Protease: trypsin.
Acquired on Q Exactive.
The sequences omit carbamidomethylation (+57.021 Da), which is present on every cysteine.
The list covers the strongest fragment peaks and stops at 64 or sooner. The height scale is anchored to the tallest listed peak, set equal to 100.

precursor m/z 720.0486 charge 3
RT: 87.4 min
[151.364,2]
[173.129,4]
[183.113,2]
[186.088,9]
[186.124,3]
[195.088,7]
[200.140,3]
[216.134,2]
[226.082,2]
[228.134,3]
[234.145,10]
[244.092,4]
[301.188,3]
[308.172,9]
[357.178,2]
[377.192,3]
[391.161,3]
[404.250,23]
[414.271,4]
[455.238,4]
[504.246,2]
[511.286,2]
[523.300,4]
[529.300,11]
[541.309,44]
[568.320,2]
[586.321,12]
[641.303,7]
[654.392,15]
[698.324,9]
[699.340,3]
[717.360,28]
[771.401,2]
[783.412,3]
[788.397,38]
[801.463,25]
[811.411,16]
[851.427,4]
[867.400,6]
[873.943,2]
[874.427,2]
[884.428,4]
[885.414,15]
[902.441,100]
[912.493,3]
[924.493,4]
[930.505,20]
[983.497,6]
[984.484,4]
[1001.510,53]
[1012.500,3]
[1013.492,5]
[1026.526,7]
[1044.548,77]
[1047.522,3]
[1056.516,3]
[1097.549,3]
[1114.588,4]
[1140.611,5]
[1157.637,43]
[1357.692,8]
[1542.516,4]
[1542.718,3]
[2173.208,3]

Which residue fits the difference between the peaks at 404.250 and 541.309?
Difference 137.059, in line with histidine (H) (residue mass 137.059).

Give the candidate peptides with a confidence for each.
KATLDGMANVLNEFLHGISK (high, 99%)

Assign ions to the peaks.
b_2-17 (183.113); int(AN) (186.088); int(HG) (195.088); b_2 (200.140); y_2-18 (216.134); int(NE-18) (226.082); int(LN) (228.134); y_2 (234.145); int(NE) (244.092); b_3 (301.188); int(LHG) (308.172); int(LNE) (357.178); int(NEF) (391.161); y_4 (404.250); b_4 (414.271); int(FLHG) (455.238); int(LNEF) (504.246); b_5-18 (511.286); y_5-18 (523.300); b_5 (529.300); y_5 (541.309); b_6 (586.321); y_6 (654.392); b_7 (717.360); b_8 (788.397); y_7 (801.463); b_9-18 (884.428); b_9-17 (885.414); b_9 (902.441); y_8-18 (912.493); y_8 (930.505); b_10-18 (983.497); b_10-17 (984.484); b_10 (1001.510); y_9 (1044.548); b_11 (1114.588); y_10-17 (1140.611); y_10 (1157.637)

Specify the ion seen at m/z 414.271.
m/z 414.271, ion b_4, the first 4 residues (KATL), charge 1+.